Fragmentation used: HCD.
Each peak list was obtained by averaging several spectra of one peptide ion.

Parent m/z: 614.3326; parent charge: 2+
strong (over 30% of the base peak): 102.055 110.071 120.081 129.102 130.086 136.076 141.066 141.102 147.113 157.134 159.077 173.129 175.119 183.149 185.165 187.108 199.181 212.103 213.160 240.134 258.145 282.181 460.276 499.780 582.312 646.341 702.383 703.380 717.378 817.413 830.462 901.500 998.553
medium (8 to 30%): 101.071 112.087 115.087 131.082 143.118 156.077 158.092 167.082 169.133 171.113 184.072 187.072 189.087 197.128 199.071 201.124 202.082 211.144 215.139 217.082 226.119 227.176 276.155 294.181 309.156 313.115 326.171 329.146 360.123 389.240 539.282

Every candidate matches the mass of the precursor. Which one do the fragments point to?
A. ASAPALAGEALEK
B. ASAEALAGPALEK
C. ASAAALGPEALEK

Pick A, ASAPALAGEALEK. The number of matched b and y ions is 11 for A, 7 for B and 7 for C.

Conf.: near certain
Fragment matches: 102.055: Imm-E, 129.102: y(1)-H2O+, 130.086: y(1)-NH3+, 131.082: a(2)+, 141.066: b(2)-H2O+, 147.113: y(1)+, 159.077: b(2)+, 212.103: b(3)-H2O+, 240.134: internal APA, 258.145: y(2)-H2O+, 276.155: y(2)+, 282.181: internal PAL, 309.156: b(4)-H2O+, 329.146: internal AGEA, 389.240: y(3)+, 460.276: y(4)+, 499.780: y(10)++, 539.282: internal PALAGE, 646.341: y(6)+, 717.378: y(7)+, 830.462: y(8)+, 901.500: y(9)+, 998.553: y(10)+